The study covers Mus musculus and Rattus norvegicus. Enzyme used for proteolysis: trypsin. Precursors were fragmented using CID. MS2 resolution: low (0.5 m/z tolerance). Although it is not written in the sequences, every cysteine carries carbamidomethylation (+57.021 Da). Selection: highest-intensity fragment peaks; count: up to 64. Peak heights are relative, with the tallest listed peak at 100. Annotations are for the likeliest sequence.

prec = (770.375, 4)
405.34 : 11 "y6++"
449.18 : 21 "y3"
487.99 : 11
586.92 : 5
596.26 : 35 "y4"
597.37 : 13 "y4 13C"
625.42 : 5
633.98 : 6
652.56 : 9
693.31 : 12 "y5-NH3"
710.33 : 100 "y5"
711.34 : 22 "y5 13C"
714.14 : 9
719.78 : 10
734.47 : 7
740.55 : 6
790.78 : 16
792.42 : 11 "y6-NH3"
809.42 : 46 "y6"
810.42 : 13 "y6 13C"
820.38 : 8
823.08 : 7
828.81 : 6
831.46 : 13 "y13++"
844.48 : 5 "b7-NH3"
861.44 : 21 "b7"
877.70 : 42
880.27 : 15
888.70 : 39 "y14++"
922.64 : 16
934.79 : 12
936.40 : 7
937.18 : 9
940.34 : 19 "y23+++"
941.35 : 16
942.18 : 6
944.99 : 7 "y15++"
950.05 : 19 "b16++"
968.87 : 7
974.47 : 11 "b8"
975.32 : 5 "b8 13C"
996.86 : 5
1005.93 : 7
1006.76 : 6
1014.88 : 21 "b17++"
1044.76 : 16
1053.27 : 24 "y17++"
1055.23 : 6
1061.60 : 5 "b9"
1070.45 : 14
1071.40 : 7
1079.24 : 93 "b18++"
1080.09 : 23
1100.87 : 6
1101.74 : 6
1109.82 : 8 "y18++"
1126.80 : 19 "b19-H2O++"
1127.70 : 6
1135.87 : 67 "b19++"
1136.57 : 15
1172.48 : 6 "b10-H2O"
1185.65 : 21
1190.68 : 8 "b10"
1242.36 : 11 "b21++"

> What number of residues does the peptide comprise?
A total of 25 residues.

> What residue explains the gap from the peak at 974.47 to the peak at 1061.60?
Subtraction gives 87.13, which matches the residue mass of serine (S) (87.03).

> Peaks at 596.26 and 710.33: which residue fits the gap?
A gap of 114.07 fits asparagine (N), residue mass 114.04.

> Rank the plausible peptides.
IFDEENILSELNDPLREEIVNFNCR 99%

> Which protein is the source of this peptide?
Potassium/sodium hyperpolarization-activated cyclic nucleotide-gated channel 1 (Hcn1, O88704, Mus musculus), residues 432 to 456 (other genes whose proteins hold it: 1).

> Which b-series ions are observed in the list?
b7, b8, b9, b10, b16, b17, b18, b19 and b21.